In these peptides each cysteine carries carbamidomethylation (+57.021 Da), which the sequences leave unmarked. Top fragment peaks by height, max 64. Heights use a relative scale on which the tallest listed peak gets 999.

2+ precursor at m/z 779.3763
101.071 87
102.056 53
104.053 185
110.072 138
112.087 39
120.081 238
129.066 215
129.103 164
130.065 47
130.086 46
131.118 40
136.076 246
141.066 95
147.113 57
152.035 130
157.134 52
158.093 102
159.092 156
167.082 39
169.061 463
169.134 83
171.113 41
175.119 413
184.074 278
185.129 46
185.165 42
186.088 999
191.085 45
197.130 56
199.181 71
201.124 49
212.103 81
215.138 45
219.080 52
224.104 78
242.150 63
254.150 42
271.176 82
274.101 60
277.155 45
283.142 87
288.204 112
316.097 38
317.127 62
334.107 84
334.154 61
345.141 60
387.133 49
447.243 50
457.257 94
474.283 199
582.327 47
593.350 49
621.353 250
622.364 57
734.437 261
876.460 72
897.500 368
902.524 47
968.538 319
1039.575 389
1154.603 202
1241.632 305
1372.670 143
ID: GQMSDAAYLFWIR (prob. 0.99)
Modified residues: none
Formula: C72H104N18O19S
Calculated mass: 1556.7446 Da
Backbone bonds with an ion: 11 of 12
Source protein: Presequence protease, mitochondrial (cym-1, Q7S7C0)
Position in protein: 199-211
Residues whose order the peaks leave open: G1-Q2
Assignments: 186.088 b2, 169.061 b2-NH3, 175.119 y1, 1039.575 y8, 897.500 y6, 968.538 y7, 1241.632 y10, 734.437 y5, 621.353 y4, 136.076 imm Y, 120.081 imm F, 1154.603 y9, 474.283 y3, 104.053 imm M, 159.092 imm W, 1372.670 y11, 288.204 y2, 158.093 a2, 457.257 y3-NH3, 101.071 imm Q, 334.107 internal MSD, 271.176 y2-NH3, 317.127 b3, 334.154 internal FW, 345.141 internal SDAA, 219.080 internal MS, 447.243 internal LFW, 387.133 b4-NH3, 277.155 internal YL, 191.085 internal MS-CO, 112.087 imm R-NH3, 316.097 internal MSD-H2O

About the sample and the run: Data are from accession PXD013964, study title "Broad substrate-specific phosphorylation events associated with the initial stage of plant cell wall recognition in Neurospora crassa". Sampled organism(s): Neurospora crassa. Sample conditions: strain: FGSC 2489; genotype: wild type; medium: Vogel's salts, pre-grown on 2% sucrose; treatment: D-galacturonic acid + L-rhamnose; dose: 1 mM each; time: 2 minute. The protease used was trypsin. Data acquired on Q Exactive.